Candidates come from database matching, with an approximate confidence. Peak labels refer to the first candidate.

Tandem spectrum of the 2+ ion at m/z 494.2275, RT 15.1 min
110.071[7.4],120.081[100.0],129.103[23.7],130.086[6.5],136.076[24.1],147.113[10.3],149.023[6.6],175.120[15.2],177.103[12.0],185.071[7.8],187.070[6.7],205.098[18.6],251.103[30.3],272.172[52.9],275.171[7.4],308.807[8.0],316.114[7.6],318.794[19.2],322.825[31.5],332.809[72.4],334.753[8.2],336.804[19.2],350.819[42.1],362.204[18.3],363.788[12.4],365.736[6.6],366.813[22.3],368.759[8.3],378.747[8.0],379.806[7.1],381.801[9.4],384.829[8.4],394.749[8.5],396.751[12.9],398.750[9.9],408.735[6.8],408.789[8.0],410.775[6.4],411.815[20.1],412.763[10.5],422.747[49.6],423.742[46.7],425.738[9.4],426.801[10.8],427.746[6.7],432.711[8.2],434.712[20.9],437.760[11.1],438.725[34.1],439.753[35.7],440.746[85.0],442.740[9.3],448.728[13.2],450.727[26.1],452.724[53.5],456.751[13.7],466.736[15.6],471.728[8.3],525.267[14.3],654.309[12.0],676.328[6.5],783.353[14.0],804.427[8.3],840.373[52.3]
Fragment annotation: y1 at 147.113, y2 at 275.171, y3 at 362.204, y4 at 525.267, y5 at 654.309, y6 at 783.353, y7 at 840.373, b2 at 205.098, y1-H2O at 129.103, y1-NH3 at 130.086, a2 at 177.103, internal GEE at 316.114, imm F at 120.081, imm Y at 136.076
Match: FGEEYSQK [99%]
Molecular formula: C44H62N10O16; Monoisotopic mass: 986.4345 Da; Bonds covered: 7 of 7

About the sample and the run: The sample was obtained from Arabidopsis thaliana. Anti-FLAG immunoprecipitation of pupylated proteins, SDS-PAGE, in-gel trypsin digestion, C18 tip cleanup; Easy-nLC 1200 C18 42-min gradient, Orbitrap Fusion Lumos DDA, label-free quantification in Proteome Discoverer 2.2. Recorded for this sample: strain: Col-0; extract: anti-FLAG immunoprecipitation of pupylated proteins. The peptides result from digestion with trypsin. Acquired on Orbitrap Fusion Lumos with HCD.